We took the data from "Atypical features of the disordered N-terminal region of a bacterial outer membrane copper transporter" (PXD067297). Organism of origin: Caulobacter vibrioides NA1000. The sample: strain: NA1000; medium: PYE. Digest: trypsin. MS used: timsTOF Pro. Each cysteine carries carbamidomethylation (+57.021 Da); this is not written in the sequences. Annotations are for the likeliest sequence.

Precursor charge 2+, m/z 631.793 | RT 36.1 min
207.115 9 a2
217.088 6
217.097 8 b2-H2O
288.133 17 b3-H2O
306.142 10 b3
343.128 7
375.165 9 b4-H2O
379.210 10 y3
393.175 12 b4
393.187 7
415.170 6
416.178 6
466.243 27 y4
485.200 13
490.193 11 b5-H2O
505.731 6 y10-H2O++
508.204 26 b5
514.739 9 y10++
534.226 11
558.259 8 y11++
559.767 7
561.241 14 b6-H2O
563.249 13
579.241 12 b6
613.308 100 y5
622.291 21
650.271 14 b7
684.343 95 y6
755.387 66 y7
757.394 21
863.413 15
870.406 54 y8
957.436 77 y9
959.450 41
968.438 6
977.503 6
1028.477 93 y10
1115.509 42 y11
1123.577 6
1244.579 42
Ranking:
1) FSASDAAFSGFR	almost certain
PTMs: none | Monoisotopic mass: 1261.5728 Da | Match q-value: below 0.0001 | Source protein: Uncharacterized protein (CCNA_02676, A0A0H3CAD5) | Location: 4-15 | Precursor neutral mass: 1261.571 Da